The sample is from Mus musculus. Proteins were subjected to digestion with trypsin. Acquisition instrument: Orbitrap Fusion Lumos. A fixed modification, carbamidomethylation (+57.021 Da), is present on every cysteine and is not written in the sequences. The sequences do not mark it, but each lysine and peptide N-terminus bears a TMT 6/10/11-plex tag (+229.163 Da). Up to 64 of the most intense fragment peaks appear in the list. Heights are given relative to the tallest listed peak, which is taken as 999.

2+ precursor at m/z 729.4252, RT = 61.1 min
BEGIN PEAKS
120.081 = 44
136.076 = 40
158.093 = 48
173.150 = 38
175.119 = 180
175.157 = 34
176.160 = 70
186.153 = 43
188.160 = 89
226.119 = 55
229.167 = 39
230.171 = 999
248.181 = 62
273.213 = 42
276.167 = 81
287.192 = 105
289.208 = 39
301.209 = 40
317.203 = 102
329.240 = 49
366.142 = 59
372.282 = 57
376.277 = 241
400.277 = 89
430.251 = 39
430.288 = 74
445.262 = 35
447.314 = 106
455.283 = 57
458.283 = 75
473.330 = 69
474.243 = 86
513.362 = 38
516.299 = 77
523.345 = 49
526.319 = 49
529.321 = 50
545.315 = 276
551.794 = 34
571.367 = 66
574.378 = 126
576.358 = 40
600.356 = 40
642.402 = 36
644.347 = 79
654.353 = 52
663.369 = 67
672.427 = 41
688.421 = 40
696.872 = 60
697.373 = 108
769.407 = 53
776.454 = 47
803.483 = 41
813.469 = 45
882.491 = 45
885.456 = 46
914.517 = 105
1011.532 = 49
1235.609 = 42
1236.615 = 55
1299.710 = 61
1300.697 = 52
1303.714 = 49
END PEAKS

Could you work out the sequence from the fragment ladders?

The precursor's neutral mass is 1456.836 Da, given m/z 729.4252 and charge 2+.

y series, reading in from the C-terminus, initial value water plus a proton (19.018):
y1 376.277: +357.259 = K(+229.16)
y2 447.314: +71.037 = A
y3 576.358: +129.044 = E
y5 803.483: +227.125 = a gap (could be A + R, or L/I + N, or Q + V, in either order)
From the end of the y ladder to the whole peptide (MH+): 654.36 = an open gap

b series, read from the N-terminus, starting from a proton (1.007):
b1 287.192: +286.185 = G with the terminal +229.16
b3 455.283: +168.091 = a gap (could be A + P, in either order)
b4 526.319: +71.036 = A
b6 769.407: +243.088 = a gap (could be D + Q, or E + N, or G + W, in either order)
b7 882.491: +113.084 = L/I
b8 1011.532: +129.041 = E
MH+ - H2O - last b ion: 428.30 = a gap (could be A + K(+229.16), in either order)

Joining the ladders at b 526.319 and y 803.483: 129.05 = E
Joining the ladders at b 769.407 and y 803.483: 114.04 = N

These steps get as far as G[gap 168.091]AENLEAK, leaving the gaps open. Read L as L or I.

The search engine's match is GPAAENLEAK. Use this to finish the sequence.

Gap 168.091 -> PA (168.090)
Total: 1456.829 Da calculated, 1456.836 Da from the precursor.

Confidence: very high, 99%
Assignments:
ion	m/z
y(1) +K	376.277
y(2) +A	447.314
y(3) +E	576.358
y(5) +NL	803.483
b(1) +G	287.192
b(3) +PA	455.283
b(4) +A	526.319
b(6) +EN	769.407
b(7) +L	882.491
b(8) +E	1011.532
y(2)-NH3	430.288
y(6)-H2O	914.517
tag ion	230.171